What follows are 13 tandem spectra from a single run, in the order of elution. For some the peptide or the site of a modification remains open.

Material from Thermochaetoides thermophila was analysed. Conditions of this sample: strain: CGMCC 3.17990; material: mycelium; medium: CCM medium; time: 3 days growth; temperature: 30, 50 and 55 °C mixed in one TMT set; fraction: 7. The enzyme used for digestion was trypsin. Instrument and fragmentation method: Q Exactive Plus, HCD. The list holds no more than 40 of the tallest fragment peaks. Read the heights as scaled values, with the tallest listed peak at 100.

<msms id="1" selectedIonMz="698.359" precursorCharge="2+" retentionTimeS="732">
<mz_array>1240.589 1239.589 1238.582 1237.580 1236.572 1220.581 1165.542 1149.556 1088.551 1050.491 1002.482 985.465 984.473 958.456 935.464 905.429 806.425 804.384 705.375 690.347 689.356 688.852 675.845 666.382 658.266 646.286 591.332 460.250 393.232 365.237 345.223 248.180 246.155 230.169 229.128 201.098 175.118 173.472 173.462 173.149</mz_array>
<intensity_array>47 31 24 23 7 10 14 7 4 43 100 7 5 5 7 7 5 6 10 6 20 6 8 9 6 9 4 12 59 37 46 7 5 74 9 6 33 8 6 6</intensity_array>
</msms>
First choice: (+229.16)-YPTNTEDVAR picked at isotope +1 (prob. 99%)
Modified residues: a TMT 6/10/11-plex tag on the N-terminus
Species: Chaetomium thermophilum
Order not fixed by the main ion series: none
What each peak is: y1 at 175.118, y2 at 246.155, y3 at 345.223, y4 at 460.250, y7 at 804.384, y8 at 905.429, y9 at 1002.482, b1 at 393.232, b3 at 591.332, b4 at 705.375, b5 at 806.425, b6 at 935.464, b7 at 1050.491, b8 at 1149.556, y2-NH3 at 229.128, y9-H2O at 984.473, a1 at 365.237, precursor-H2O^2+ at 688.852, int(PTNTED) at 658.266, tag ion at 230.169, precursor-H2O^2+ iso1 at 689.356

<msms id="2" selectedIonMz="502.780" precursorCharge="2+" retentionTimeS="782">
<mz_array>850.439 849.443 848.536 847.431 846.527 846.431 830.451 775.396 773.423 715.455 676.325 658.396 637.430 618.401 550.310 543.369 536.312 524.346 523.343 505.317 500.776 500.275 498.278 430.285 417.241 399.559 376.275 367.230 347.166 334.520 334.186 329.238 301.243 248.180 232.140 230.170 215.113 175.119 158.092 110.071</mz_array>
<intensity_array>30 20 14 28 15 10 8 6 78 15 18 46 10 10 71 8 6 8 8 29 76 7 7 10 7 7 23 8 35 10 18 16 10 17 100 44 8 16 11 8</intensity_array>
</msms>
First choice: (+229.16)-VTLN(+0.98)DGR (prob. 99%)
Modified residues: a TMT 6/10/11-plex tag on the N-terminus and deamidation on N4
Species: Chaetomium thermophilum
Order not fixed by the main ion series: none
What each peak is: y1 at 175.119, y2 at 232.140, y3 at 347.166, y6 at 676.325, b1 at 329.238, b2 at 430.285, b3 at 543.369, b4 at 658.396, b5 at 773.423, b6 at 830.451, y1-NH3 at 158.092, y2-NH3 at 215.113, a1 at 301.243, tag ion at 230.170

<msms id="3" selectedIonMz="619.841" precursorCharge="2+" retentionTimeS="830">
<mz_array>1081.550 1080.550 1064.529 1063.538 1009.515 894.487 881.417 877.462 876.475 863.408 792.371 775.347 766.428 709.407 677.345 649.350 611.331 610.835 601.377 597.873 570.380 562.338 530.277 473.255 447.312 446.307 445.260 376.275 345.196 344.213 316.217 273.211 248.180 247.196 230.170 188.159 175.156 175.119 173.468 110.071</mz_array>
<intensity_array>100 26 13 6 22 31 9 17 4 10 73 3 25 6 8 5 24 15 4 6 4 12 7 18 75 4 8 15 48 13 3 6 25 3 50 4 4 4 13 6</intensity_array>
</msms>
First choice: (+229.16)-N(+0.98)QGFDAK(+229.16) (prob. 99%)
Modified residues: a TMT 6/10/11-plex tag on the N-terminus, deamidation on N1 and a TMT 6/10/11-plex tag on K7
Species: Chaetomium thermophilum
Order not fixed by the main ion series: none
What each peak is: y1 at 376.275, y2 at 447.312, y3 at 562.338, y4 at 709.407, y5 at 766.428, y6 at 894.487, b1 at 345.196, b2 at 473.255, b3 at 530.277, b4 at 677.345, b5 at 792.371, b6 at 863.408, y6-H2O at 876.475, y6-NH3 at 877.462, b5-NH3 at 775.347, a2 at 445.260, a4 at 649.350, precursor-H2O^2+ at 610.835, precursor-NH3^2+ at 611.331, tag ion at 230.170

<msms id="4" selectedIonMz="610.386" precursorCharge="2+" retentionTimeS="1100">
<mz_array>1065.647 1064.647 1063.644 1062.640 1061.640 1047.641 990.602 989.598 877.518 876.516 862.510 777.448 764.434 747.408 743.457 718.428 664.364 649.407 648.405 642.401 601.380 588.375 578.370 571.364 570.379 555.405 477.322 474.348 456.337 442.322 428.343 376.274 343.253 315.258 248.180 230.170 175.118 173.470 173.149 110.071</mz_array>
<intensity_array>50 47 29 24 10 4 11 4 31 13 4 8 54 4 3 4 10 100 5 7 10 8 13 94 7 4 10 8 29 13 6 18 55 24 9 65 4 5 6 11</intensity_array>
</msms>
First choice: (+229.16)-LIN(+0.98)ATTK(+229.16) (prob. 99%)
Modified residues: a TMT 6/10/11-plex tag on the N-terminus, deamidation on N3 and a TMT 6/10/11-plex tag on K7
Species: Chaetomium thermophilum
Order not fixed by the main ion series: none
What each peak is: y1 at 376.274, y2 at 477.322, y3 at 578.370, y4 at 649.407, y5 at 764.434, y6 at 877.518, b1 at 343.253, b2 at 456.337, b3 at 571.364, b4 at 642.401, y5-NH3 at 747.408, a1 at 315.258, a2 at 428.343, precursor-H2O^2+ at 601.380, tag ion at 230.170

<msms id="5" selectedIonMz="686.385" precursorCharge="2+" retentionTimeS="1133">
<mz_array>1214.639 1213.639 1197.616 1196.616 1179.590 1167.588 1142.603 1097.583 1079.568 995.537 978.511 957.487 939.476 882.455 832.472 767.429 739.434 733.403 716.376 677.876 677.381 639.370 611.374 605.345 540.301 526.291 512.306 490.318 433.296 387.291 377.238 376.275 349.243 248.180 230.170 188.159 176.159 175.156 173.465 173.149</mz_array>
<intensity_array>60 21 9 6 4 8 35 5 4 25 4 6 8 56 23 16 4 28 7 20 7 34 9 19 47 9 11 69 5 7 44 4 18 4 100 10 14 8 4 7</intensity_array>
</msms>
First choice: (+229.16)-FYVQD(+57.02)GK(+229.16) (prob. 40%); something else (prob. 60%)
What each peak is: y1 at 376.275, y2 at 433.296, y3 at 605.345, y4 at 733.403, y5 at 832.472, y6 at 995.537, b1 at 377.238, b2 at 540.301, b3 at 639.370, b4 at 767.429, b5 at 939.476, y4-NH3 at 716.376, y6-NH3 at 978.511, a1 at 349.243, a2 at 512.306, a3 at 611.374, a4 at 739.434, precursor-H2O^2+ at 677.381, precursor-NH3^2+ at 677.876, tag ion at 230.170

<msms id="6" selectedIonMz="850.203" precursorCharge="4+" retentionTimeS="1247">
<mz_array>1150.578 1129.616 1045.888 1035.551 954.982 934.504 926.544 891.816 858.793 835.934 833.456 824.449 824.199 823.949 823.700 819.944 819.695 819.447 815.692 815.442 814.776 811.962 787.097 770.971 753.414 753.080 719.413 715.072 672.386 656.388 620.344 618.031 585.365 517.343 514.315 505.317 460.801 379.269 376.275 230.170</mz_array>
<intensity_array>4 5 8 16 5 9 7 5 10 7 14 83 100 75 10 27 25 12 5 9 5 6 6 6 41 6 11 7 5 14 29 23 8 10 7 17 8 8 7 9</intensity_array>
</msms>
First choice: (+229.16)-ERK(+229.16)VAYLYDMIDYQDTTNVDEK(+229.16) picked at isotope +1 (prob. 90%)
Modified residues: a TMT 6/10/11-plex tag on the N-terminus, a TMT 6/10/11-plex tag on K3 and a TMT 6/10/11-plex tag on K22
Species: Chaetomium thermophilum
Order not fixed by the main ion series: E1-Q14
What each peak is: y1 at 376.275, y2 at 505.317, y3 at 620.344, y4 at 719.413, y5 at 833.456, y6 at 934.504, y7 at 1035.551, y8 at 1150.578, y5-H2O at 815.442, tag ion at 230.170

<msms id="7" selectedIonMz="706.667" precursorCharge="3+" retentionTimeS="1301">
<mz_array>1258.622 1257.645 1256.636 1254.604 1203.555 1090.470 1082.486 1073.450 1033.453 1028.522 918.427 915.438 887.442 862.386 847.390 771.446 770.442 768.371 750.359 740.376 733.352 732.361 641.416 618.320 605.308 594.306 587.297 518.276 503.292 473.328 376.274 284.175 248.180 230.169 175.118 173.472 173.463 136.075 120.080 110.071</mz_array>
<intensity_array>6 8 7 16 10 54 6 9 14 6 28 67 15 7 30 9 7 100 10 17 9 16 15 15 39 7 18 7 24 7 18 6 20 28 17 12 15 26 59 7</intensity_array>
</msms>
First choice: (+229.16)-NSSSYFLGDAN(+0.98)NDSLQR (prob. 65%); (+229.16)-NSSSYFLGDANN(+0.98)DSLQR (prob. 30%)
These differ only in where the modification sits.
Species: Chaetomium thermophilum
What each peak is (best match): y1 at 175.118, y4 at 503.292, y5 at 618.320, y6 at 732.361, y7 at 847.390, y8 at 918.427, y9 at 1033.453, y10 at 1090.470, y11 at 1203.555, b3 at 518.276, b4 at 605.308, b5 at 768.371, b6 at 915.438, b7 at 1028.522, y10-NH3 at 1073.450, b4-H2O at 587.297, b5-H2O at 750.359, a5 at 740.376, a6 at 887.442, F immonium at 120.080, Y immonium at 136.075, tag ion at 230.169

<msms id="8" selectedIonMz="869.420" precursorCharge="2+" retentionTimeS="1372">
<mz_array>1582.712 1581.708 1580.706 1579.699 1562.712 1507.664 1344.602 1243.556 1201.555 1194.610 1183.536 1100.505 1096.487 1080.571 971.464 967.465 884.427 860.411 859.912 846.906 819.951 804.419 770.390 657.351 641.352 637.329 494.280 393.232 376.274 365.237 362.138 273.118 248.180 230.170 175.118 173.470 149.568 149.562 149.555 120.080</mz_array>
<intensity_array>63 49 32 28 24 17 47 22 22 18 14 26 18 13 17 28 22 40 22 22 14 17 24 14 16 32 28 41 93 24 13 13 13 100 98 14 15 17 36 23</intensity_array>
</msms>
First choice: (+229.16)-YTFENSETFVDR picked at isotope +1 (prob. 99%)
Modified residues: a TMT 6/10/11-plex tag on the N-terminus
Species: Chaetomium thermophilum
Order not fixed by the main ion series: F9-D11
What each peak is: y1 at 175.118, y5 at 637.329, y9 at 1096.487, y10 at 1243.556, y11 at 1344.602, b1 at 393.232, b2 at 494.280, b3 at 641.352, b4 at 770.390, b5 at 884.427, b6 at 971.464, b7 at 1100.505, b8 at 1201.555, b11 at 1562.712, y2-NH3 at 273.118, b8-H2O at 1183.536, a1 at 365.237, precursor-H2O^2+ at 859.912, precursor-NH3^2+ at 860.411, F immonium at 120.080, tag ion at 230.170

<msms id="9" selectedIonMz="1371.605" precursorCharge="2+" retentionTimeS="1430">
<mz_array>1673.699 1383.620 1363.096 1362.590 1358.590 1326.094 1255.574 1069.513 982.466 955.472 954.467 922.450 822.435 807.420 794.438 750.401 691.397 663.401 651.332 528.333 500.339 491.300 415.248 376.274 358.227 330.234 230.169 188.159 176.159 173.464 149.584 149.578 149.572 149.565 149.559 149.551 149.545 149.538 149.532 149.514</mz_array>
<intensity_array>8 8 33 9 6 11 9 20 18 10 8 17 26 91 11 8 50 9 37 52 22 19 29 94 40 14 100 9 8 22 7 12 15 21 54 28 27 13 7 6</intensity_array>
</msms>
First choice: (+229.16)-QGLYMC(+57.02)SGQEC(+57.02)EFDGVC(+57.02)DK(+229.16) picked at isotope +1 (prob. 98%)
Modified residues: a TMT 6/10/11-plex tag on the N-terminus, carbamidomethylation on C6, carbamidomethylation on C11, carbamidomethylation on C17 and a TMT 6/10/11-plex tag on K19
Species: Chaetomium thermophilum
Order not fixed by the main ion series: S7-E10, C11-F13
What each peak is: y1 at 376.274, y2 at 491.300, y3 at 651.332, y4 at 750.401, y5 at 807.420, y6 at 922.450, y9 at 1358.590, b1 at 358.227, b2 at 415.248, b3 at 528.333, b4 at 691.397, b5 at 822.435, b6 at 982.466, b10 at 1383.620, a1 at 330.234, a3 at 500.339, a4 at 663.401, a5 at 794.438, a6 at 954.467, precursor-NH3^2+ at 1362.590, tag ion at 230.169, a6 iso1 at 955.472, precursor-NH3^2+ iso1 at 1363.096

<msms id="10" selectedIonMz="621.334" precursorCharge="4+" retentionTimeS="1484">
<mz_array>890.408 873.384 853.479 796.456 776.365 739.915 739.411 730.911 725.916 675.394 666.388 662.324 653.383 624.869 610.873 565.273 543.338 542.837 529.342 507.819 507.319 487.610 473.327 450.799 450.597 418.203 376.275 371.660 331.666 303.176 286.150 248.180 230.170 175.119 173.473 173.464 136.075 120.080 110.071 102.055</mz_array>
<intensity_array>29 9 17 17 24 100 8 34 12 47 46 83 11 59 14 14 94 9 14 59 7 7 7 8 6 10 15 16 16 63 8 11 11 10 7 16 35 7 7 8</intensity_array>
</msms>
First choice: (+229.16)-K(+229.16)EIANAYTELNNPFDQR picked at isotope +1 (prob. 99%)
Modified residues: a TMT 6/10/11-plex tag on the N-terminus and a TMT 6/10/11-plex tag on K1
Species: Chaetomium thermophilum
Order not fixed by the main ion series: K1-A4
What each peak is: y1 at 175.119, y2 at 303.176, y3 at 418.203, y4 at 565.273, y5 at 662.324, y5^2+ at 331.666, y6 at 776.365, y7 at 890.408, b4^2+ at 450.799, b5^2+ at 507.819, b6^2+ at 543.338, b7^2+ at 624.869, b8^2+ at 675.394, b9^2+ at 739.915, b10^2+ at 796.456, b11^2+ at 853.479, y2-NH3 at 286.150, y7-NH3 at 873.384, b8-H2O^2+ at 666.388, b9-H2O^2+ at 730.911, E immonium at 102.055, F immonium at 120.080, Y immonium at 136.075, tag ion at 230.170

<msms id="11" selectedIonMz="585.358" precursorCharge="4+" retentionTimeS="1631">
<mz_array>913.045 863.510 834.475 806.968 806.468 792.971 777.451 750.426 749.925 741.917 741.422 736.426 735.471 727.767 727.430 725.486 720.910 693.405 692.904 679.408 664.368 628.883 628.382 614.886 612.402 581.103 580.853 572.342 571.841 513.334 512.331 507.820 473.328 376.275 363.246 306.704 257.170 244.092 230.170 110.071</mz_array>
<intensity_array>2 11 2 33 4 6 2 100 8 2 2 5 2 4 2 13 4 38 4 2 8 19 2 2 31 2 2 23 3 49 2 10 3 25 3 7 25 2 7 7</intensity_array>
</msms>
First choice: (+229.16)-IK(+229.16)QADEIENILVHK(+229.16) picked at isotope +1 (prob. 99%)
Modified residues: a TMT 6/10/11-plex tag on the N-terminus, a TMT 6/10/11-plex tag on K2 and a TMT 6/10/11-plex tag on K14
Species: Chaetomium thermophilum
Order not fixed by the main ion series: I1-D5
What each peak is: y1 at 376.275, y2 at 513.334, y2^2+ at 257.170, y3 at 612.402, y3^2+ at 306.704, y4 at 725.486, y4^2+ at 363.246, b5^2+ at 507.820, b6^2+ at 572.342, b7^2+ at 628.883, b8^2+ at 693.405, b9^2+ at 750.426, b10^2+ at 806.968, b11^2+ at 863.510, b12^2+ at 913.045, b9-H2O^2+ at 741.422, b9-NH3^2+ at 741.917, precursor-NH3^4+ at 580.853, int(EN) at 244.092, H immonium at 110.071, tag ion at 230.170, precursor-NH3^4+ iso1 at 581.103

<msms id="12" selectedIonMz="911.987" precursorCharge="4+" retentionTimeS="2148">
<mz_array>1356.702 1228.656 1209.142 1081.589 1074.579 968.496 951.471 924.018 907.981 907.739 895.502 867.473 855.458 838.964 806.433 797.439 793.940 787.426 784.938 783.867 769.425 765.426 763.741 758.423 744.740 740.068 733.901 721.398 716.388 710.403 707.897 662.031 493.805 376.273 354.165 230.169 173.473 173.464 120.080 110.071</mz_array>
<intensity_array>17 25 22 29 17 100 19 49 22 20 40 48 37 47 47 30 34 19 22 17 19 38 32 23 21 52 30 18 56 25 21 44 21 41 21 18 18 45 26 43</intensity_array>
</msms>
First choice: (+229.16)-K(+229.16)AGVD(+57.02)EEGLTAFLHYAAQFLGNSGNYK(+229.16) (prob. 65%); something else (prob. 35%)
What each peak is: y1 at 376.273, y4 at 710.403, y5 at 797.439, y7 at 968.496, y8 at 1081.589, y9 at 1228.656, y10 at 1356.702, b5^2+ at 493.805, b9^2+ at 707.897, b10^2+ at 758.423, b11^2+ at 793.940, b12^2+ at 867.473, b13^2+ at 924.018, b14^3+ at 662.031, b15^3+ at 716.388, b16^3+ at 740.068, b17^3+ at 763.741, b18^2+ at 1209.142, b18^3+ at 806.433, b19^3+ at 855.458, y7-NH3 at 951.471, b11-H2O^2+ at 784.938, precursor-NH3^4+ at 907.739, H immonium at 110.071, F immonium at 120.080, tag ion at 230.169, precursor-NH3^4+ iso1 at 907.981

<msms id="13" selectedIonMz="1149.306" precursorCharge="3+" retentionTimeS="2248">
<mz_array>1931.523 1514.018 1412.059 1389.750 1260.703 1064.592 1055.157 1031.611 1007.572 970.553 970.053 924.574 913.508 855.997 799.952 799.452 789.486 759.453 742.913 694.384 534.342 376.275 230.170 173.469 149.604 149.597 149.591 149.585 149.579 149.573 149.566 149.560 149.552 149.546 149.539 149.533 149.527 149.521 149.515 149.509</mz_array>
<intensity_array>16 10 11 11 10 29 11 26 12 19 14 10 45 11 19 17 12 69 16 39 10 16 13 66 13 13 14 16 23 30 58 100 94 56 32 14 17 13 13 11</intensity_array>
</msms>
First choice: (+229.16)-K(+229.16)SDLEPMQPLIDLWAALGTFPQGTK(+229.16) picked at isotope +2 (prob. 99%)
Modified residues: a TMT 6/10/11-plex tag on the N-terminus, a TMT 6/10/11-plex tag on K1 and a TMT 6/10/11-plex tag on K25
Species: Chaetomium thermophilum
Order not fixed by the main ion series: K1-D3, L4-E5, P6-Q8, W14-L17, T19-F20, P21-Q22, G23-T24
What each peak is: y1 at 376.275, y3 at 534.342, y5 at 759.453, y7 at 1007.572, y8 at 1064.592, b3 at 789.486, b5 at 1031.611, b8^2+ at 694.384, b9^2+ at 742.913, b10^2+ at 799.452, b11^2+ at 855.997, b12^2+ at 913.508, b13^2+ at 970.053, b19-H2O^2+ at 1260.703, tag ion at 230.170, b10^2+ iso1 at 799.952, b13^2+ iso1 at 970.553